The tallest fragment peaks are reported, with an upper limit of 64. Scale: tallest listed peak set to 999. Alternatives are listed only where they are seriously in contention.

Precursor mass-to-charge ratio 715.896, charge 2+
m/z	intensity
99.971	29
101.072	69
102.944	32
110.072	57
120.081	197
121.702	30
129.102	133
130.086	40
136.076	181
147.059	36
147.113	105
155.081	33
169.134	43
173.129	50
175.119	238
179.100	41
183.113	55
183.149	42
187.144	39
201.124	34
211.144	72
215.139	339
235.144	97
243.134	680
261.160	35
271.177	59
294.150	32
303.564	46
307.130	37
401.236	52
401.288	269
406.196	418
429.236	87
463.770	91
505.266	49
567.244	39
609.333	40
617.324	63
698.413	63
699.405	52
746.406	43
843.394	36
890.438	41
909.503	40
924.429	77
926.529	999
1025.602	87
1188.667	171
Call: VE(+14.02)YVPLVEEALR 0.40
Neutral mass: 1429.777 Da
Identified fragments: imm(Y) = 136.076, y1+ = 175.119, int PL-CO = 183.149, int PL = 211.144, a2+ = 215.139, b2+ = 243.134, y2-NH3+ = 271.177, int E(+14.02)Y = 307.130, b3+ = 406.196, y8++ = 463.770, b4+ = 505.266, y5+ = 617.324, y8-NH3+ = 909.503, y8+ = 926.529, y9+ = 1025.602, y10+ = 1188.667

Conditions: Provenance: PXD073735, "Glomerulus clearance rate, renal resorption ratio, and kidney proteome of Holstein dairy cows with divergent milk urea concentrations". Biological source: Bos taurus. Conditions of this sample: strain: German Holstein; material: kidney cortex and medulla; medium: total mixed ration, 15% crude protein. The enzyme used for digestion was trypsin. Acquisition was done on Q Exactive HF.